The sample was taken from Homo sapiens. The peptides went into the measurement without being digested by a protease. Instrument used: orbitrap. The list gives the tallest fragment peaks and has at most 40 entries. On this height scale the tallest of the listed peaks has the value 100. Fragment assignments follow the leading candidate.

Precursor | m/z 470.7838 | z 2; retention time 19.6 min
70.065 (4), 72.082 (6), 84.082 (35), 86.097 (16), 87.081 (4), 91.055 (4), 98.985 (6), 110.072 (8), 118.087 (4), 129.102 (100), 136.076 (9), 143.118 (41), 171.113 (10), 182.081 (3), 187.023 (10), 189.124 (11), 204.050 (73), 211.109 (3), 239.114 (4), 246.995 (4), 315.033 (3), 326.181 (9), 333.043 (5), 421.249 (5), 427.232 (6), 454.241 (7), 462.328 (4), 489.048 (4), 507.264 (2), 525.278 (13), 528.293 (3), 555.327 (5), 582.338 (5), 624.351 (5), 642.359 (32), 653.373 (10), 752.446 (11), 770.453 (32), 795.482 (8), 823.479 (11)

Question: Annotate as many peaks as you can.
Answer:
- y1 +V, 118.087
- y2 +A, 189.124
- y3 +H, 326.181
- y4 +T, 427.232
- y5 +K, 555.327
- y6 +S, 642.359
- y7 +K, 770.453
- b2 +GL, 171.113
- b7, 752.446
- b8 +A, 823.479
- y6-H2O, 624.351
- a2, 143.118
- a8, 795.482
- internal SKTH, 454.241
- immonium V, 72.082
- immonium K-NH3, 84.082
- immonium L/I, 86.097
- immonium H, 110.072

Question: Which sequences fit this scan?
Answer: GLKSKTHAV (very high)